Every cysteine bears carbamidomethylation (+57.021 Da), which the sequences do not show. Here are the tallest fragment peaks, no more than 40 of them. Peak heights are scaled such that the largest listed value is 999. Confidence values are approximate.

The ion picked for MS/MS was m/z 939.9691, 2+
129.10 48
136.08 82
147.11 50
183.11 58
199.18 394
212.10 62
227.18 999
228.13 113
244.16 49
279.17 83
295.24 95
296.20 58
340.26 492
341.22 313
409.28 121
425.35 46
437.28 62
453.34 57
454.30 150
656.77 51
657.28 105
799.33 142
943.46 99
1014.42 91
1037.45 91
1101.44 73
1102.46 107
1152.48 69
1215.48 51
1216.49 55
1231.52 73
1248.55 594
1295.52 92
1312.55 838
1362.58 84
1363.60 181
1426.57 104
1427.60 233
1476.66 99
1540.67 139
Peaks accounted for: [(147.11, "y1"), (199.18, "a2"), (212.10, "int(NP)"), (227.18, "b2"), (228.13, "int(LN)"), (340.26, "b3"), (341.22, "int(ILN)"), (425.35, "a4"), (453.34, "b4"), (454.30, "int(LILN)"), (656.77, "y12^2"), (799.33, "y7"), (1014.42, "y9"), (1037.45, "y10-64"), (1101.44, "y10"), (1215.48, "y11"), (1216.49, "y11 13C"), (1248.55, "y12-64"), (1295.52, "y12-17"), (1312.55, "y12"), (1426.57, "y13")]
Likeliest peptide: ILILNPNSSQSM(ox)TEGMK, 0.60; or ILILNPNSSQSMTEGM(ox)K, 0.35
The fragments leave the site open.
Observed mass: 1877.924 Da

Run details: This one is from Sordaria macrospora. The proteins underwent trypsin digestion.